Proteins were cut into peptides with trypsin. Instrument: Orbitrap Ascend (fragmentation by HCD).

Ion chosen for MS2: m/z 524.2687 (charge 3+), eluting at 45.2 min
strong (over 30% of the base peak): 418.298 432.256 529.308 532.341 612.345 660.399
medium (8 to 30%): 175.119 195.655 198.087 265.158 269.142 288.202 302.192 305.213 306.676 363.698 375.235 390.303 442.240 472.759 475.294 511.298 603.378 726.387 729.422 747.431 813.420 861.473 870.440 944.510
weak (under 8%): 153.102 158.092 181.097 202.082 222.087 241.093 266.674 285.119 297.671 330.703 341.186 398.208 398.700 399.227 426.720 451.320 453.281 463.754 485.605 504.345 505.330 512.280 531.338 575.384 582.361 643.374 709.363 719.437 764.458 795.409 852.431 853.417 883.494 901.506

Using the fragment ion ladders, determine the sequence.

Taking the precursor at m/z 524.2687 with its charge of 3+, we get a neutral mass of 1569.784 Da.

y series, read from the C-terminus, starting from water plus a proton (19.018):
y1 175.119: +156.101 = R
y2 288.202: +113.083 = L/I
y3 375.235: +87.033 = S
y4 432.256: +57.021 = G
y5 529.308: +97.052 = P
Interval from the last y ion to the full peptide (MH+): 1041.48 = residues not identified by this step

b series, read from the N-terminus, beginning at a proton (1.007):
b1 418.298: +417.291 = L/I with the terminal +304.21
b2 532.341: +114.043 = N
b3 603.378: +71.037 = A
b4 660.399: +57.021 = G
b5 747.431: +87.032 = S
b6 861.473: +114.042 = N

The complement of y 529.308 lies 181.02 from b 861.473: T(+79.97)

Matched to [TMTpro]-INAGSNT[Phospho]PGSIR, 1569.784 Da calc. Telling L from I takes more than these masses.

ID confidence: near certain, 99%
Annotated peaks: 175.119 y1 +R, 288.202 y2 +I, 375.235 y3 +S, 432.256 y4 +G, 529.308 y5 +P, 265.158 y5++, 418.298 b1 +[TMTpro]-I, 532.341 b2 +N, 603.378 b3 +A, 660.399 b4 +G, 747.431 b5 +S, 861.473 b6 +N, 158.092 y1-NH3, 511.298 y5-H2O, 512.280 y5-NH3, 612.345 y6-H3PO4, 306.676 y6-H3PO4++, 726.387 y7-H3PO4, 363.698 y7-H3PO4++, 813.420 y8-H3PO4, 870.440 y9-H3PO4, 643.374 b4-NH3, 729.422 b5-H2O, 944.510 b7-H3PO4, 390.303 a1, 504.345 a2, 575.384 a3, 719.437 a5, 202.082 int SN, 305.213 tag ion